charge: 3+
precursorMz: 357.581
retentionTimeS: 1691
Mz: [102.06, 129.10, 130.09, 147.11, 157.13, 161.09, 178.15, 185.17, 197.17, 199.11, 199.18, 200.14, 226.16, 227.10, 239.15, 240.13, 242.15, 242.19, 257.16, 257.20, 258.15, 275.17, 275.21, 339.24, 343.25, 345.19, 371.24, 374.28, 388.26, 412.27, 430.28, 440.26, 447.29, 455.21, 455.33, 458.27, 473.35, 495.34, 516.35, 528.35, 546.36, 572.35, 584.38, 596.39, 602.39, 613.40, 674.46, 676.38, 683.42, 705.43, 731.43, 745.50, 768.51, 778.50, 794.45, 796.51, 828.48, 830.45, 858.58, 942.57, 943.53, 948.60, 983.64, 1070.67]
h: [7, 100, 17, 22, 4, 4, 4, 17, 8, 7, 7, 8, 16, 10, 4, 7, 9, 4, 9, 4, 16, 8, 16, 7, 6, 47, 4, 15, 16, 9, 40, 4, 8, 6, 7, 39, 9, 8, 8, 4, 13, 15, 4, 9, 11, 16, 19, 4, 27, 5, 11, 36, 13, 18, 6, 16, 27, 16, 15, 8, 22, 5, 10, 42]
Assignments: y1-H2O 129.10, y1-NH3 130.09, y1 147.11, a2 185.17, y2-H2O 257.20, y2 275.21, y4 447.29, y5-H2O 528.35, y5 546.36, y6 674.46, y7 745.50, y8 858.58
Peptide: VIIAKVTAKK [99%]
Modified residues: none
Explained intensity: 30%
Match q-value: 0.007
Source protein: MICOS complex subunit MIC27 (APOOL, Q6UXV4)
Residues: 158-167
Residues whose order the peaks leave open: V1-I2, T7-A8
Probably mixed in: STRIPKIQK, charge 3, m/z 357.56; its peaks: y2 275.17, b3 345.19, y3 388.26, b4 458.27, y4 516.35, y5 613.40, b6 683.42, b7 796.51, y8 983.64

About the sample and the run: The sample is from Homo sapiens. Recorded for this sample: strain: ECN90 beta-cell line; material: pancreatic beta cells; treatment: interferon-alpha; fraction: even HPLC fractions pool. The peptides went into the measurement without being digested by a protease. Spectrometer: Q Exactive HF.